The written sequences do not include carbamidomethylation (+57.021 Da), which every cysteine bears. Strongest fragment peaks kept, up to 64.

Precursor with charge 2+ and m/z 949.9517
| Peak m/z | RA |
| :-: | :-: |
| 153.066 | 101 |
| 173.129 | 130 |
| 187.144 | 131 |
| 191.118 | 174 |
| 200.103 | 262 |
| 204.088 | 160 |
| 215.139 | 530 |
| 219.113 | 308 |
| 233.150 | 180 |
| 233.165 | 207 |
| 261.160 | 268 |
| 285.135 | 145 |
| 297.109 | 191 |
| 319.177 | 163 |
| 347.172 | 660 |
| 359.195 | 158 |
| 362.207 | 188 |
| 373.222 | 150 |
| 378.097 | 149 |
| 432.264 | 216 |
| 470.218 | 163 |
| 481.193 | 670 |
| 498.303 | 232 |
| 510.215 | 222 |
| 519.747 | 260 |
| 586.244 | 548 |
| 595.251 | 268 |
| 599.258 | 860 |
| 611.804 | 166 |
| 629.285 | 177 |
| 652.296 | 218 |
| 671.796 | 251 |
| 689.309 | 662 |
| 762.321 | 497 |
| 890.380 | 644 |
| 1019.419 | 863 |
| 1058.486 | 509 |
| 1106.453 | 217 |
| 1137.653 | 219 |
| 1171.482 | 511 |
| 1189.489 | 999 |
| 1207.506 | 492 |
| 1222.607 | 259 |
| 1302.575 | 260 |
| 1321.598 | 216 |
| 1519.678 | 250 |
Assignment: GQFHEYQESTIGAAFLT - confident, 99%
Modifications: none
Molecular formula: C86H123N21O28
Matched intensity: 63%
Backbone bonds with an ion: 10 of 16
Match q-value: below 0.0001
Residues whose order the peaks leave open: G1-H4, I11-G12, L16-T17
Interpreted peaks: 1189.489 = b10-H2O+, 1019.419 = b8+, 599.258 = b5+, 689.309 = b12++, 347.172 = internal GAAF, 890.380 = b7+, 215.139 = y2-H2O+, 762.321 = b6+, 1207.506 = b10+, 219.113 = internal AF, 595.251 = b10-H2O++, 261.160 = internal FL, 200.103 = internal GAA, 1302.575 = b11-H2O+, 1519.678 = b14+, 510.215 = b8++, 1106.453 = b9+, 233.165 = internal FL-CO, 362.207 = y3-H2O+, 233.150 = y2+, 191.118 = internal AF-CO, 470.218 = b4+, 359.195 = internal STIG, 285.135 = internal FH

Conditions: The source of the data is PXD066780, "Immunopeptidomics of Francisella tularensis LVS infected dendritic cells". Protease: none. Measured on Q Exactive.